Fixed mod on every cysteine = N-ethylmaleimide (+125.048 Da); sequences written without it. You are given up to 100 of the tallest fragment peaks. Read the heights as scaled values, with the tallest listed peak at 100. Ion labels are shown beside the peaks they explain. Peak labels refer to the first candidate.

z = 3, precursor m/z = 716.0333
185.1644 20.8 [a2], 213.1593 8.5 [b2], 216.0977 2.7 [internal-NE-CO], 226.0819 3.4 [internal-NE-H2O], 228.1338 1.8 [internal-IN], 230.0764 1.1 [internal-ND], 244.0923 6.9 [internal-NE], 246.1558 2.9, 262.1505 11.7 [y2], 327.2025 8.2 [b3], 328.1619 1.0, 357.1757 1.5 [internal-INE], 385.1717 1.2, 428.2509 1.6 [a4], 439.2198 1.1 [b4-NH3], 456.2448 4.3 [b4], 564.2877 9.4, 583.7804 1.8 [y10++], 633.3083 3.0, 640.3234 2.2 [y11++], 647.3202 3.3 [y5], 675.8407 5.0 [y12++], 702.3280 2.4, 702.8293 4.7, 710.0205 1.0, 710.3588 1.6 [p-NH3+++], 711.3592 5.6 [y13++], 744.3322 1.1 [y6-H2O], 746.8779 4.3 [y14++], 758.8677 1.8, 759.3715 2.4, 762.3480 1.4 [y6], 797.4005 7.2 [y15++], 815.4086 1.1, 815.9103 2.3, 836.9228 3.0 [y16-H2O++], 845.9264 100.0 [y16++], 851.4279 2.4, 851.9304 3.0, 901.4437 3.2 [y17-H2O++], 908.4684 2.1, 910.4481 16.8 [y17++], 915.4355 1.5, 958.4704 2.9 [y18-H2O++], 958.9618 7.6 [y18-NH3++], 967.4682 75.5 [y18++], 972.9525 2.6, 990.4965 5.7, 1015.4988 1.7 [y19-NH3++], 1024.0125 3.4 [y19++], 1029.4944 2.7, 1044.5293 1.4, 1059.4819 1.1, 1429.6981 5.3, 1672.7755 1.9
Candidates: {"VINEPTAAALAYGLDRNDSR": 0.99}
Formula: C91H148N28O32
Theoretical neutral mass: 2145.0814 Da
Error: -1.6 ppm
Share of listed intensity explained: 84%
Observed mass: 2145.078 Da
Order not fixed by the main ion series: A11-L14, R16-D18, S19-R20

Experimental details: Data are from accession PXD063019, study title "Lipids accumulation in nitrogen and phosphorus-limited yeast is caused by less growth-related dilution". Species listed for the study: Yarrowia lipolytica and Rhodotorula toruloides. The proteins were cleaved with trypsin. Fragmentation technique: HCD.